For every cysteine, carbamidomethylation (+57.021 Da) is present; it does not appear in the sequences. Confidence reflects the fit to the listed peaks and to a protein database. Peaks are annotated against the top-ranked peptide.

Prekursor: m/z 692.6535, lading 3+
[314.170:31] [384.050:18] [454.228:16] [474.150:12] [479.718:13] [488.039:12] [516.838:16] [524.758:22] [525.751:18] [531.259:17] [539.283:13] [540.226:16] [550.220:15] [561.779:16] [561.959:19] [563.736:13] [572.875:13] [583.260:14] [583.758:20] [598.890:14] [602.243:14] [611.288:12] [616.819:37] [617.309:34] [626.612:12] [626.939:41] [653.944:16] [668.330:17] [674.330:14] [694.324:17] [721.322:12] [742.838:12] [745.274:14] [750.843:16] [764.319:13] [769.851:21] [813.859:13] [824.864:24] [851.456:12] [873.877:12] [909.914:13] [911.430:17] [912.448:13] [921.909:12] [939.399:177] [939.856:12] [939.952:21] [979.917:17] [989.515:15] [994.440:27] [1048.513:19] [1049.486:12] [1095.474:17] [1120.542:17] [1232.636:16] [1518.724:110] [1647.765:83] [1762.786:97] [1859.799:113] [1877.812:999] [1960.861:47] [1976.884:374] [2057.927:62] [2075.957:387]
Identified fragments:
1877.81	y17
2075.96	parent
1976.88	y18
939.40	y17++
1859.80	y17-H2O
1518.72	y14
1762.79	y16
1647.77	y15
616.82	y11++
314.17	b3
524.76	y9++
583.76	b11++ 13C
1048.51	y9
668.33	y6
694.32	y13-NH3++
540.23	b5-H2O
1232.64	y11
583.26	b11++
674.33	y12++
539.28	y5
921.91	b17++
474.15	int. DDEN
626.61	y17+++
Potential peptides:
1. VVDDENGDLAHKDESFASK - 0.99
Modifications: none; Explained intensity: 78%; Taxon: Caulobacter vibrioides; Neutral mass: 2074.939 Da; Peptide ends: one end was not made by the enzyme

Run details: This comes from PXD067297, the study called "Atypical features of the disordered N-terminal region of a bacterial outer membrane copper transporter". The sample was obtained from Caulobacter vibrioides NA1000. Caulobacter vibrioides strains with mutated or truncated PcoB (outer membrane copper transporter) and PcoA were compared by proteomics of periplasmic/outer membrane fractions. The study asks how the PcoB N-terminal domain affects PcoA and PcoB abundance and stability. Conditions of this sample: strain: NA1000; medium: PYE. Digest: trypsin. Instrument = timsTOF Pro.